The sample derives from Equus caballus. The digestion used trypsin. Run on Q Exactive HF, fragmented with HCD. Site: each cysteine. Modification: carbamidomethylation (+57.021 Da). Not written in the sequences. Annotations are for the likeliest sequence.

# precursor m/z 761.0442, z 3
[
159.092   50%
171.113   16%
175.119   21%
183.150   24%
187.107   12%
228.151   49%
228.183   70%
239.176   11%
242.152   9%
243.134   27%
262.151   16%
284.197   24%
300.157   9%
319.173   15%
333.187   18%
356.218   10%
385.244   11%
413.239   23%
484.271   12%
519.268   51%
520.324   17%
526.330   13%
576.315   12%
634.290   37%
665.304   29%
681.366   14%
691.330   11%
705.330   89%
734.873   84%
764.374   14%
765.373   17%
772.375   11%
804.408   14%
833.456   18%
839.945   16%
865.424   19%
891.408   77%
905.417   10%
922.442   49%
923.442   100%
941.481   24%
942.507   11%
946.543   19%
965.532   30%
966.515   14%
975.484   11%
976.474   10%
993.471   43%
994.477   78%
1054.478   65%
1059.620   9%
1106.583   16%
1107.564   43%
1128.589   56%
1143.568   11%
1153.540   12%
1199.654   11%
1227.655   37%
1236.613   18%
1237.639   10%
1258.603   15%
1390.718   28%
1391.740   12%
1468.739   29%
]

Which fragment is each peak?
159.092 [imm(W)] | 171.113 [b2] | 175.119 [y1] | 262.151 [y2] | 333.187 [y3] | 519.268 [y4] | 520.324 [b5] | 634.290 [y5] | 705.330 [y6] | 891.408 [y7] | 965.532 [b9] | 1054.478 [y8] | 1128.589 [b10] | 1153.540 [y9] | 1199.654 [a11] | 1227.655 [b11] | 1390.718 [b12]

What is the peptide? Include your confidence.
GIVLHPQYGYVYWADWASR
Conf.: secure
Probably mixed in: VDCSGLGPHIMPVPIPLDTTHLDLSSNR/4 at m/z 761.14, with 941.481 [y8] | 1143.568 [y10] | 1258.603 [y11] | 1468.739 [y13]